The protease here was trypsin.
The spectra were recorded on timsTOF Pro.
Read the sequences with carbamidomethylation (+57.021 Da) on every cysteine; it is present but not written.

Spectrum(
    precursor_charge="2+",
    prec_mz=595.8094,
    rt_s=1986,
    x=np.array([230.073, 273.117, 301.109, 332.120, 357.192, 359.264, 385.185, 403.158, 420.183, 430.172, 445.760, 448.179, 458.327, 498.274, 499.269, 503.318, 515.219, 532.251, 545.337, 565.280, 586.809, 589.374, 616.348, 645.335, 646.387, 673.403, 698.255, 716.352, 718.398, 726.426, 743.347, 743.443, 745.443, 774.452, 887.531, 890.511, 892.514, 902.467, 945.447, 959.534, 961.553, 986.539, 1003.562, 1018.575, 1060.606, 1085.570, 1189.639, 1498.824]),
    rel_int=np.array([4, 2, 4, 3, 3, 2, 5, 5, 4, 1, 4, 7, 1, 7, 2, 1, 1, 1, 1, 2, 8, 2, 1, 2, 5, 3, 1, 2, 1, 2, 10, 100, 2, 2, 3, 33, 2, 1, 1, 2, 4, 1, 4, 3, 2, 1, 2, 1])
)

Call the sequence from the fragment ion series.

Precursor m/z = 595.8094, charge = 2+, neutral mass = 1189.604 Da.

y ions: C-terminus first, starting mass water plus a proton (19.018):
y? 359.264: +340.246 = an unassigned stretch
y? 458.327: +99.063 = V
y? 589.374: +131.047 = M
y? 646.387: +57.013 = G
y? 743.443: +97.056 = P
y? 890.511: +147.068 = F
y? 961.553: +71.042 = A
y? 1018.575: +57.022 = G
Last y ion to MH+: 172.04 = possibly D + G

Stepping through the b ions from the N-terminus, beginning from a proton (1.007):
b? 230.073: +229.066 = possibly D + N
b? 301.109: +71.036 = A
b? 448.179: +147.070 = F
b? 945.447: +497.268 = an unassigned stretch
Between the last b ion and the whole peptide (MH+ - H2O): 227.15 = possibly A + R, or K + V

Given the precursor mass, the b ion at 945.447 and the y ion at 359.264 break bonds that are 113.09 apart: L/I

Result: [gap 172.04]GAFPGMVL[gap 227.15], incomplete where a mass is shown. L stands for leucine or isoleucine, which have the same mass.

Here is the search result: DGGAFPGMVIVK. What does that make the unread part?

DG weighs 172.048, for the gap of 172.04.
VK weighs 227.163, for the gap of 227.15.
Total: 1189.617 Da calculated, 1189.604 Da from the precursor.

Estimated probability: 99%
Matched peaks:
359.264 y3
458.327 y4
589.374 y5
646.387 y6
743.443 y7
890.511 y8
445.760 y8^2
961.553 y9
1018.575 y10
230.073 b3
301.109 b4
448.179 b5
945.447 b10
726.426 y7-NH3
430.172 b5-H2O
273.117 a4
420.183 a5
586.809 p-H2O^2
385.185 internal PGMV
498.274 internal PGMVI